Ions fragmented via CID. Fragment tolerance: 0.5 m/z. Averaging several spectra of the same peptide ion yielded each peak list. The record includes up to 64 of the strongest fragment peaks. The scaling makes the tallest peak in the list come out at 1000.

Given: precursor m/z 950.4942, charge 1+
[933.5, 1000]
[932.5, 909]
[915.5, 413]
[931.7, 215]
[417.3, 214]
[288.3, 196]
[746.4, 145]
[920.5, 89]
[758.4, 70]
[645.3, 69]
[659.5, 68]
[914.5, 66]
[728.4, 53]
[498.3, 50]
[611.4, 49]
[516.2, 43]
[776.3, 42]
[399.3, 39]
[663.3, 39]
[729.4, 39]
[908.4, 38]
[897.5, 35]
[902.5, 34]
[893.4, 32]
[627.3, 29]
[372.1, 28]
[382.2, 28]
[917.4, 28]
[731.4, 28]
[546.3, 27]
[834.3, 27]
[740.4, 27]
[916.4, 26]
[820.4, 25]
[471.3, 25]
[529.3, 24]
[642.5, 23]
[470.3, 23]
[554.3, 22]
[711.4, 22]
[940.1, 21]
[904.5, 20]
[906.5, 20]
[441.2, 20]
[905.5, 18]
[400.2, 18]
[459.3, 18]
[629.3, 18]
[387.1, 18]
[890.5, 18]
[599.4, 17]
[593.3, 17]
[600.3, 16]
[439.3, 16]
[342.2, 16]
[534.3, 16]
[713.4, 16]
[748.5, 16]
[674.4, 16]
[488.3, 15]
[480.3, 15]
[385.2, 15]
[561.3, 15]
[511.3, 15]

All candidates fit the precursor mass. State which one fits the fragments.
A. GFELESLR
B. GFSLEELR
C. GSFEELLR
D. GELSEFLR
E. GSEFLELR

B, peptide GFSLEELR. Match counts for b and y ions: 5 for A, 9 for B, 5 for C, 6 for D and 6 for E.

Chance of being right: 99%
Annotation:
y2: 288.3
y3: 417.3
y6: 746.4
p-H2O: 932.5
p-NH3: 933.5